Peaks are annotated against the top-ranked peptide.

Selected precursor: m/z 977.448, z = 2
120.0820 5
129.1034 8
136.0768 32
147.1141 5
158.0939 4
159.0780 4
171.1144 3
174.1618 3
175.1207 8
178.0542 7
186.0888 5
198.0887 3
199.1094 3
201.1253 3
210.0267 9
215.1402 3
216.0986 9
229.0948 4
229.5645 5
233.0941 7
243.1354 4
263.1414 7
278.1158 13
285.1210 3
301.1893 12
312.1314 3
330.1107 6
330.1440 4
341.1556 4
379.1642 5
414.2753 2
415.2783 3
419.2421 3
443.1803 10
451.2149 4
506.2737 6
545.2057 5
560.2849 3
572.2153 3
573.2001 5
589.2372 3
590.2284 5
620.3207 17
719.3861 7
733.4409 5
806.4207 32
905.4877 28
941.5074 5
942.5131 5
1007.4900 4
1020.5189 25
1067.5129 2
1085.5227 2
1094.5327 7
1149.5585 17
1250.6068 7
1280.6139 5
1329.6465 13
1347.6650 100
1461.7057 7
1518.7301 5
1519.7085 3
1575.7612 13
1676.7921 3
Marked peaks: 263.1414 y2 +PF, 419.2421 y3 +R, 506.2737 y4 +S, 620.3207 y5 +N, 719.3861 y6 +V, 806.4207 y7 +S, 905.4877 y8 +V, 1020.5189 y9 +D, 1149.5585 y10 +E, 1250.6068 y11 +T, 1347.6650 y12 +P, 1461.7057 y13 +N, 1518.7301 y14 +G, 1575.7612 y15 +G, 1676.7921 y16 +T, 278.1158 b2 +YN, 379.1642 b3 +T, 1329.6465 y12-H2O, 589.2372 b6-H2O, 590.2284 b6-NH3, 159.0780 internal TG, 171.1144 internal PT-CO, 198.0887 internal NT-H2O, 199.1094 internal PT, 216.0986 internal NT, 229.0948 internal GGN, 330.1440 internal NTGG, 443.1803 internal PTED, 120.0820 immonium F, 136.0768 immonium Y
Likeliest peptide: YNTGGNPTEDVSVNSRPF (high, 99%)
Bond coverage: 15 of 17 | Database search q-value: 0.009 | From protein: FYN-binding protein 1 (FYB1, O15117) | Residues: 4-21 | Observed mass: 1952.881 Da | Order not fixed by the main ion series: Y1-N2, P17-F18

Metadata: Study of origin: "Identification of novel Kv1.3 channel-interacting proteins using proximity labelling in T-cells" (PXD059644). Sample source (organism): Homo sapiens. The sample: strain: Jurkat clone E6-1; material: cells; medium: RPMI-1640 with 10% FBS. Proteins were subjected to digestion with trypsin. Instrument for these spectra: Q Exactive. Fragment peaks have been charge-reduced to 1+ wherever their charge could be determined.